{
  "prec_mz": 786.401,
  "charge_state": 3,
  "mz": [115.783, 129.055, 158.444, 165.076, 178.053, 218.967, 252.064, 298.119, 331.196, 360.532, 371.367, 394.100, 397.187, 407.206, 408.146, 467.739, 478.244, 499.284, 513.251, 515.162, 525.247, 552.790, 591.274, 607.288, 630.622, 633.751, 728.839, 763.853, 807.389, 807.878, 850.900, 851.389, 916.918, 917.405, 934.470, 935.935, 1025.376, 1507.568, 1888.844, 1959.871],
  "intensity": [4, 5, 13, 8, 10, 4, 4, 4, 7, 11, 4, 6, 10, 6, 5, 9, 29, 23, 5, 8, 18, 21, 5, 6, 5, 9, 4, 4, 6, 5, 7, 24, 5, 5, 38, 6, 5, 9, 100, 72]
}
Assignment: M(ox)KKFTGEVSLTGQPFVMEPSK
Assignment confidence: about even
Measured neutral mass: 2356.181 Da
Annotated peaks: 331.196: y3; 467.739: y8++; 591.274: y5; 934.470: y8

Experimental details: This one is from Escherichia coli. The sample: strain: chi1488 (minicell-producing); material: minicells (cell poles); extract: anti-GFP pull-down of MS2-GFP-bound RNA, on-bead tryptic digest. Digestion was done with trypsin. Acquired on Q Exactive Plus. Fragment peaks have been charge-reduced to 1+ wherever their charge could be determined.